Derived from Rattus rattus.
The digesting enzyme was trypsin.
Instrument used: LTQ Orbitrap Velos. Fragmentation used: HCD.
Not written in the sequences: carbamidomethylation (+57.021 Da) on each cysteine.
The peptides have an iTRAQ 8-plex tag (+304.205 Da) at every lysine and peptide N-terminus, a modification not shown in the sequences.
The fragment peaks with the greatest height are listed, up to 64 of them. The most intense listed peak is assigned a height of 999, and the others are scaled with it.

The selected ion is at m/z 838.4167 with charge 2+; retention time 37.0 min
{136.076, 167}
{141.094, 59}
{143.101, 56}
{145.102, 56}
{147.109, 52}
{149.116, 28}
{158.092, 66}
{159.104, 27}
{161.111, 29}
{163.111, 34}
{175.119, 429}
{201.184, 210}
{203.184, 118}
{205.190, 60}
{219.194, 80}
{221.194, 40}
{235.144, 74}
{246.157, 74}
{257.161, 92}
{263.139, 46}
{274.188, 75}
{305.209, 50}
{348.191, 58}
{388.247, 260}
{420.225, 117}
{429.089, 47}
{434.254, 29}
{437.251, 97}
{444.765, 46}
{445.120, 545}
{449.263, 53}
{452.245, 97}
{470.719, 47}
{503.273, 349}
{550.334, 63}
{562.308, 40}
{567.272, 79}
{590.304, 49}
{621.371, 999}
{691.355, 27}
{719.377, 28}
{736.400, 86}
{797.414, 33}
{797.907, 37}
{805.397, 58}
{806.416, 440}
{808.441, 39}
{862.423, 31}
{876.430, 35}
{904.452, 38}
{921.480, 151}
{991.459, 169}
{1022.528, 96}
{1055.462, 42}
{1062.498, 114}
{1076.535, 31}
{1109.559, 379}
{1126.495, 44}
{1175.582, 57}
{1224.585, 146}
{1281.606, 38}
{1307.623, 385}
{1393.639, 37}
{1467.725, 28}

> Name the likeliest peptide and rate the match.
1. M[Oxidation]DSTNADALYVR 99%

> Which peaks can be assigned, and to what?
136.076 = imm. Y, 158.092 = y1-NH3, 175.119 = y1, 235.144 = int YV-CO, 257.161 = y2-NH3, 263.139 = int YV, 274.188 = y2, 305.209 = whole tag, 348.191 = int ALY, 420.225 = y3-NH3, 437.251 = y3, 452.245 = b1, 503.273 = b2-CH4SO, 550.334 = y4, 567.272 = b2, 590.304 = b3-CH4SO, 621.371 = y5, 691.355 = b4-CH4SO, 719.377 = y6-NH3, 736.400 = y6, 805.397 = b5-CH4SO, 806.416 = precursor-CH4SO(2+), 876.430 = b6-CH4SO, 904.452 = y8-NH3, 921.480 = y8, 991.459 = b7-CH4SO, 1022.528 = y9, 1055.462 = b7, 1062.498 = b8-CH4SO, 1109.559 = y10, 1126.495 = b8, 1175.582 = b9-CH4SO, 1224.585 = y11

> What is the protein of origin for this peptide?
DnaJ homolog subfamily C member 7 (Dnajc7, A0A0G2K435, Rattus norvegicus), residues 290 to 301.

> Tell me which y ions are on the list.
y1, y2, y3, y4, y5, y6, y8, y9, y10 and y11.

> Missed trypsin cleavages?
Count: 0.